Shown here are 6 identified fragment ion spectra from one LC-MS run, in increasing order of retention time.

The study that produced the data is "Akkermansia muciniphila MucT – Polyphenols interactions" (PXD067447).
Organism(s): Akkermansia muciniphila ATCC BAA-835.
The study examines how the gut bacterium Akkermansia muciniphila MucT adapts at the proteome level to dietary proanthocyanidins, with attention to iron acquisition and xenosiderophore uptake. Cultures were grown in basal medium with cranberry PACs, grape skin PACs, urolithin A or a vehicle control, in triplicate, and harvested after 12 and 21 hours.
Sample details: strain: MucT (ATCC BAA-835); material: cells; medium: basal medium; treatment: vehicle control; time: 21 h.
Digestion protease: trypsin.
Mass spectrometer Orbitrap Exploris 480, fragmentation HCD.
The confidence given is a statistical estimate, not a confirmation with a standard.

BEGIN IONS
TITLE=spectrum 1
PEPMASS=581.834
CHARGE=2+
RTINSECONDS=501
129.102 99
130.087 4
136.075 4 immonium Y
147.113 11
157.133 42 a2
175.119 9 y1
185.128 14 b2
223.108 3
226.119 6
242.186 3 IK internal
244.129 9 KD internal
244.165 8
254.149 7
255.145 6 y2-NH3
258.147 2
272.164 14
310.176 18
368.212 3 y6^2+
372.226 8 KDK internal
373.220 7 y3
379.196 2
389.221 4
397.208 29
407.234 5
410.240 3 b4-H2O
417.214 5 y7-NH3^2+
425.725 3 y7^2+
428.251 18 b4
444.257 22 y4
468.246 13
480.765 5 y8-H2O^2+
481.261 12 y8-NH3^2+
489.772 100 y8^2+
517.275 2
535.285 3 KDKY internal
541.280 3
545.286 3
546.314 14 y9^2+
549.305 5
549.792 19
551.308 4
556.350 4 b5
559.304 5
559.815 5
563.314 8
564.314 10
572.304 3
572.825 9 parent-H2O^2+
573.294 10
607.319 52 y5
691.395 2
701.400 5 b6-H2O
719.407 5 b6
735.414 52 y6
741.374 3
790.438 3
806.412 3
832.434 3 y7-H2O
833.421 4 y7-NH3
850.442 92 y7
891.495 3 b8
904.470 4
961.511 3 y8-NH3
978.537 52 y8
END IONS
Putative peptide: AIKDKYATPR
Est. probability: 99%
Mods: none
Share of listed intensity explained: 64%

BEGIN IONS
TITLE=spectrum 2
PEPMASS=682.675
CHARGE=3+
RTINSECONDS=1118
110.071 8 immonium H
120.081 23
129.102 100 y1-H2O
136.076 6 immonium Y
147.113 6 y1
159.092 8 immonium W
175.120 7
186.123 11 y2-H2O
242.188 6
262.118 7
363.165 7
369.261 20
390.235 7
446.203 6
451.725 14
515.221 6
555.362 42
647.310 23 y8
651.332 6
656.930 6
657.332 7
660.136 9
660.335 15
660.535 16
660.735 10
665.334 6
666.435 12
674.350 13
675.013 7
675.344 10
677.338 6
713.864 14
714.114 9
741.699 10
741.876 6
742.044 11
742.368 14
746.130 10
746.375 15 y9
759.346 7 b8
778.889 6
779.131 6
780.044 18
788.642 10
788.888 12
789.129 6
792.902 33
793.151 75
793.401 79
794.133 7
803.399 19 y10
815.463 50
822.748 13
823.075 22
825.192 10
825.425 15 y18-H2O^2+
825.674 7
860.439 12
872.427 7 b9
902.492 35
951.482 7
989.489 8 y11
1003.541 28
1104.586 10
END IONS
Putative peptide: SAGYHTAAIGKWGVGGGGQSGK
Est. probability: 90%
Mods: none
Share of listed intensity explained: 23%

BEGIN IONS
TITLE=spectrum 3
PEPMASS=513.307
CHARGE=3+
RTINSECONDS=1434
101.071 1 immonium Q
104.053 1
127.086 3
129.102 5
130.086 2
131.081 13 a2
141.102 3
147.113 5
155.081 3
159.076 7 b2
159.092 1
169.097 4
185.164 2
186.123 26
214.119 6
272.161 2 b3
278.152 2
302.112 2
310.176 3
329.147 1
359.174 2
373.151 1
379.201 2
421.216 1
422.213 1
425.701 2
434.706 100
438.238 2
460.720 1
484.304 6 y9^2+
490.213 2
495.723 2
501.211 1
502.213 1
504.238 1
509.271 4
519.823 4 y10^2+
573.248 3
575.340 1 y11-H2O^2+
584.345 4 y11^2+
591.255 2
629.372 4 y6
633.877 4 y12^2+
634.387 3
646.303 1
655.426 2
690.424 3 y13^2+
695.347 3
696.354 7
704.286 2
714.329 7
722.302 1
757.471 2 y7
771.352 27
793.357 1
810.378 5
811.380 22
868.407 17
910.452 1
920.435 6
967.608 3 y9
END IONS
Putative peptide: SALVEAPLKGGQLVR
Est. probability: 90%
Mods: none
Share of listed intensity explained: 15%
Apparently also in the isolation window: NVDWAQYK, charge 2, m/z 512.25; its peaks: y1 147.113; b2 214.119; y2 310.176; b3 329.147; y4 509.271; y5 695.347; y6 810.378

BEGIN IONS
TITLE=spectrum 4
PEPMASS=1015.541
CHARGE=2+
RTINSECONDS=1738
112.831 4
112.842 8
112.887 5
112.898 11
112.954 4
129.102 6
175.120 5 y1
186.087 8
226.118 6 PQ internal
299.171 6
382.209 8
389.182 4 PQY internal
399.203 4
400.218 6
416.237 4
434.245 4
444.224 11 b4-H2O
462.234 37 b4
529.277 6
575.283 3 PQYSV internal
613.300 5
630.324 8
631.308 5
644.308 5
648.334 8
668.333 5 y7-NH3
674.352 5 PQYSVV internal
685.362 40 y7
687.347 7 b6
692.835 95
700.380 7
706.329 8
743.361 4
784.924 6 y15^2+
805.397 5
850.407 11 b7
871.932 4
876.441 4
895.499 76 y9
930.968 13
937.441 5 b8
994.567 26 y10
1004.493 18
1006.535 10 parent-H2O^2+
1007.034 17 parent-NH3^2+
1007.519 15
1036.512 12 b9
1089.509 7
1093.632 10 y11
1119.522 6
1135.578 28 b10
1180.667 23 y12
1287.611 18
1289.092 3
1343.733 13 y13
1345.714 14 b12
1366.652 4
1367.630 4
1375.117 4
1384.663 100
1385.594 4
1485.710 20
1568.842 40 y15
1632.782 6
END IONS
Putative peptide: KGFEPQYSVVPIPGTSPAR
Est. probability: 90%
Mods: none
Share of listed intensity explained: 47%

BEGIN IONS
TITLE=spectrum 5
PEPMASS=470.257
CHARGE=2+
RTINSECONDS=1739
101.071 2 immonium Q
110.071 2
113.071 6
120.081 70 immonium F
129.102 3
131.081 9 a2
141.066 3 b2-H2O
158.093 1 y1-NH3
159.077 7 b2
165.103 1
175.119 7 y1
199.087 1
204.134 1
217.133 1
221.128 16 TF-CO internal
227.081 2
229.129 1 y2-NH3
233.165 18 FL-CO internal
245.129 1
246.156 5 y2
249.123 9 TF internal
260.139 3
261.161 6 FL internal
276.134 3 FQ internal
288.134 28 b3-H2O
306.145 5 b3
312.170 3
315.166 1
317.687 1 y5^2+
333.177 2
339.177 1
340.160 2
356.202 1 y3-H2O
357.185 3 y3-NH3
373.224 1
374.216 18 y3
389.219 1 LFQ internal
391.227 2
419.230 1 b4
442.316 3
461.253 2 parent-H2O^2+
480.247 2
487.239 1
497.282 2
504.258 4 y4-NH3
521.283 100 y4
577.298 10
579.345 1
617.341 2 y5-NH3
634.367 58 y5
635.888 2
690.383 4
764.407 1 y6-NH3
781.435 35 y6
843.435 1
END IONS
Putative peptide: GTFLFQAR
Est. probability: 99%
Mods: none
Share of listed intensity explained: 87%

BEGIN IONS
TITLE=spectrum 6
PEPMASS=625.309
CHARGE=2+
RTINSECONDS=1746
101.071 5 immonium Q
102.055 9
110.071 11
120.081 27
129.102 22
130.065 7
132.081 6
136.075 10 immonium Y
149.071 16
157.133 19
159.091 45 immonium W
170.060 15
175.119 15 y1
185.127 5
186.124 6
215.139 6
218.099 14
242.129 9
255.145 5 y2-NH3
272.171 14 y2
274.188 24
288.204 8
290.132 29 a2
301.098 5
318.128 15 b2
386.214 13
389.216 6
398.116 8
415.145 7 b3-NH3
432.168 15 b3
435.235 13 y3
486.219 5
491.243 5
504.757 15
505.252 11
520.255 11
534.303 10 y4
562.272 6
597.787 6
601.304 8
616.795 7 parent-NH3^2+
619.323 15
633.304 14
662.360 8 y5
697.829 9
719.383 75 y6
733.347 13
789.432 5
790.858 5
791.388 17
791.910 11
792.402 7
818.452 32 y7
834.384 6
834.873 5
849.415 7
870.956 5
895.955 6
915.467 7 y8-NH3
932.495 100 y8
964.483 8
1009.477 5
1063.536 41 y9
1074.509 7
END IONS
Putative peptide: WMNVGQVYPR
Est. probability: 99%
Mods: none
Share of listed intensity explained: 50%